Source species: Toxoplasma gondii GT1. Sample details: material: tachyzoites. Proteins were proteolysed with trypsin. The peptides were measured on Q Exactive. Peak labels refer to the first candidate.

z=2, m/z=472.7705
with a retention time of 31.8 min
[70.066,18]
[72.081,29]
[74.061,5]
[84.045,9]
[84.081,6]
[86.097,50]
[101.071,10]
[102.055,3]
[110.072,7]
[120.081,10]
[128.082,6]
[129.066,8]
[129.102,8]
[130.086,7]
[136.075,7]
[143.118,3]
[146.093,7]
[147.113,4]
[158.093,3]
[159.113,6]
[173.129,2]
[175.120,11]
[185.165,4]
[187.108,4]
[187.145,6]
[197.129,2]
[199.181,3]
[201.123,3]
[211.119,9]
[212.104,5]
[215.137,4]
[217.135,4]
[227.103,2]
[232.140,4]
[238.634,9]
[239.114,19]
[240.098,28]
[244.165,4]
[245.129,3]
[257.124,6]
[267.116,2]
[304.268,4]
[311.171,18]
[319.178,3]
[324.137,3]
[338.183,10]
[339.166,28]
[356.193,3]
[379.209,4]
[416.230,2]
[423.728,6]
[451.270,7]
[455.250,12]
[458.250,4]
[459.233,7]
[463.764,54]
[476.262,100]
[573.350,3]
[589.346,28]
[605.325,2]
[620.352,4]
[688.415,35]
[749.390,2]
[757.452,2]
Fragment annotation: 175.120 = y1, 232.140 = y2, 379.209 = y3, 476.262 = y4, 238.634 = y4^2, 589.346 = y5, 688.415 = y6, 257.124 = b2, 356.193 = b3, 158.093 = y1-NH3, 458.250 = y4-H2O, 459.233 = y4-NH3, 239.114 = b2-H2O, 240.098 = b2-NH3, 338.183 = b3-H2O, 339.166 = b3-NH3, 451.270 = b4-H2O, 101.071 = a1, 463.764 = prec-H2O^2, 217.135 = int(PF-CO), 245.129 = int(PF), 70.066 = Imm-P, 72.081 = Imm-V, 84.045 = Imm-Q-NH3, 86.097 = Imm-L/I, 120.081 = Imm-F
Best hit: QQVLPFGR
Match probability: 99%
Formula: C43H69N13O11; Calculated mass: 943.5240 Da; Precursor error: +2.6 ppm; Intensity explained: 73%; Cleavages seen: 6 of 7; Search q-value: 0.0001; Observed mass: 943.526 Da; Order taken from the database: none